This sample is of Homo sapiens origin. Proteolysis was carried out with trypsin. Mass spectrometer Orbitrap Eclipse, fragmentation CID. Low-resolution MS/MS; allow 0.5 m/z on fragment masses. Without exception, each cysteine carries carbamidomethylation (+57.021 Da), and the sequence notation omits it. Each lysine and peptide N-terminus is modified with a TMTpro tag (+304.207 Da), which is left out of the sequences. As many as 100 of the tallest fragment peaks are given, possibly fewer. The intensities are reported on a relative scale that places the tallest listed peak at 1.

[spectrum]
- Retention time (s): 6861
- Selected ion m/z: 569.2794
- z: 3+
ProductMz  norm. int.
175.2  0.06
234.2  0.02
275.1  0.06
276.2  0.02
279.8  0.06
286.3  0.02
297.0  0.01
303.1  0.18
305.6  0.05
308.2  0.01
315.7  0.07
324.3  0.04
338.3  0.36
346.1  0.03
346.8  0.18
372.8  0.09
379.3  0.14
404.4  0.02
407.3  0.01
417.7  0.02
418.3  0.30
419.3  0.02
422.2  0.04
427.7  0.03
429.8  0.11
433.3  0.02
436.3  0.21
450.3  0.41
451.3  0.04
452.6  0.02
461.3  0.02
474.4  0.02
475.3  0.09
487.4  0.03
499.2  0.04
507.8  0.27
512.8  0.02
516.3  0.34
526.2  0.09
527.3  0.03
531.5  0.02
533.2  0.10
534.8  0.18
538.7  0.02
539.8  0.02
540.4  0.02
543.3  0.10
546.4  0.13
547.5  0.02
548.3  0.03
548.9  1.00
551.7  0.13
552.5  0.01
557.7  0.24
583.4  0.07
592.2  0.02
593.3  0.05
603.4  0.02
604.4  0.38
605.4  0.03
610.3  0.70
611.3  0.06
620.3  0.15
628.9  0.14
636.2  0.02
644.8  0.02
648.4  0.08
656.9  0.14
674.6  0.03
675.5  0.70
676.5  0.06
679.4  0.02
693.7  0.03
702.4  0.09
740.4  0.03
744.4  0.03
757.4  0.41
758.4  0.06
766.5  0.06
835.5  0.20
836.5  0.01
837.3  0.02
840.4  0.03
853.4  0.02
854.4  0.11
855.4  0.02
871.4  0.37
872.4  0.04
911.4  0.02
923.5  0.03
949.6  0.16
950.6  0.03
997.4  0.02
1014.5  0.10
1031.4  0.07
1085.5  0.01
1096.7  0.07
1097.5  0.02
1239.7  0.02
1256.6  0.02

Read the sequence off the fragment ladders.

With m/z 569.2794 and charge 3+, the precursor has a neutral mass of 1704.816 Da.

Series: y; read from: C-terminus; start: water plus a proton (19.018):
y1 175.2: +156.2 = R
y2 303.1: +127.9 = Q
y3 450.3: +147.2 = F
y4 610.3: +160.0 = C(+57.02)
y5 757.4: +147.1 = F
y6 871.4: +114.0 = N
y7 1031.4: +160.0 = C(+57.02)
Difference between MH+ and the last y ion: 674.4 = a gap, not read here

Take a proton (1.007) as the start and read the b series from the N-terminus:
b1 418.3: +417.3 = L/I with the terminal +304.21
b2 604.4: +186.1 = W
b3 675.5: +71.1 = A
b4 835.5: +160.0 = C(+57.02)
b5 949.6: +114.1 = N
b6 1096.7: +147.1 = F
b7 1256.6: +159.9 = C(+57.02)
From the last b ion to the whole peptide (MH+ - H2O): 431.2 = a gap, not read here

Match: LWACNFCFQR, calculated mass 1704.819 Da. The masses do not tell L from I, so that choice is not read from the ladders.

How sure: confident
Labelled peaks:
y1	175.2
y2	303.1
y3	450.3
y4	610.3
y4++	305.6
y5	757.4
y5++	379.3
y6	871.4
y6++	436.3
y7	1031.4
y7++	516.3
y8++	551.7
y9++	644.8
b1	418.3
b2	604.4
b3	675.5
b3++	338.3
b4	835.5
b5	949.6
b5++	475.3
b6	1096.7
b6++	548.9
b7	1256.6
b7++	628.9
b8++	702.4
b9++	766.5
y3-NH3	433.3
y4-NH3	593.3
y5-NH3	740.4
y6-NH3	854.4
y7-NH3	1014.5
b1 isotope	419.3
y3 isotope	451.3
b2 isotope	605.4
y4 isotope	611.3
b3 isotope	676.5
y5 isotope	758.4
b4 isotope	836.5
y6-NH3 isotope	855.4
y6 isotope	872.4
b5 isotope	950.6
b6 isotope	1097.5